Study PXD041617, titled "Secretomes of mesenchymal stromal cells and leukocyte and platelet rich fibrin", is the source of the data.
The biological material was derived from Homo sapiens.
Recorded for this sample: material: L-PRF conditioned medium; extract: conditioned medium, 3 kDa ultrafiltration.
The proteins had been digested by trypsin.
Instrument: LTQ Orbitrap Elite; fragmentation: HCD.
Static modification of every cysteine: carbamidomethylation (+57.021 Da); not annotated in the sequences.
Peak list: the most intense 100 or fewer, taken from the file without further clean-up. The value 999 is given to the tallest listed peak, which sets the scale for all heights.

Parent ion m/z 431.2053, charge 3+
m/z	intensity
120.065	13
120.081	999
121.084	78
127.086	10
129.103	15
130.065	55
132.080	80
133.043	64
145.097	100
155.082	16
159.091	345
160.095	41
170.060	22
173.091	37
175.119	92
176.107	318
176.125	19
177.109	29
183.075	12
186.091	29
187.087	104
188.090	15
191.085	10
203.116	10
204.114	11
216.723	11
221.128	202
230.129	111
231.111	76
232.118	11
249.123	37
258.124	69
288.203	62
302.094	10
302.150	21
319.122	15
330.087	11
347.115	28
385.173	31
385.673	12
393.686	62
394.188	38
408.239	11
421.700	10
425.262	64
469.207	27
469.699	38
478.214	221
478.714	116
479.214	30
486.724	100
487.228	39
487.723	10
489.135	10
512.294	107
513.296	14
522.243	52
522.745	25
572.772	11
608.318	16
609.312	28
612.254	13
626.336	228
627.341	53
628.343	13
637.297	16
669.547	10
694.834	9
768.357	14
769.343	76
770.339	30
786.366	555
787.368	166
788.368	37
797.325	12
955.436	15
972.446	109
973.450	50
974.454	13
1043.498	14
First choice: FTAWCNSHLR
Confidence: very high, 99%
Molecular formula: C57H82N18O15S; Calculated monoisotopic mass: 1290.5928 Da; Precursor mass error: +1.0 ppm; Bond coverage: 9 of 9; Neutral mass: 1290.594 Da; Cleavage: one end was not made by the enzyme
Ions assigned:
- F immonium, 120.081
- y6, 786.366
- W immonium, 159.091
- y5, 626.336
- y7-NH3^2, 478.214
- a2, 221.128
- y6 isotope, 787.368
- y7-NH3^2 isotope, 478.714
- int. AW-CO, 230.129
- y7, 972.446
- y4, 512.294
- int. TA-CO, 145.097
- y7^2, 486.724
- y1, 175.119
- F immonium isotope, 121.084
- b2-H2O, 231.111
- y6-NH3, 769.343
- int. AW, 258.124
- y3, 425.262
- C(cam) immonium, 133.043
- y6^2, 393.686
- y2, 288.203
- y5 isotope, 627.341
- y8^2, 522.243
- y7 isotope, 973.450
- W immonium isotope, 160.095
- y7^2 isotope, 487.228
- y6^2 isotope, 394.188
- y6 2nd isotope, 788.368
- b2, 249.123
- int. TA, 173.091
- y6-NH3^2, 385.173
- y7-NH3^2 2nd isotope, 479.214
- y5-NH3, 609.312
- int. WC, 347.115
- y8^2 isotope, 522.745
- b3-H2O, 302.150
- int. TA-H2O, 155.082
- int. WC-CO, 319.122
- y6-H2O, 768.357
- y4 isotope, 513.296
- y5 2nd isotope, 628.343
- y7 2nd isotope, 974.454
- y6-NH3^2 isotope, 385.673
- y3-NH3, 408.239
- y9^2, 572.772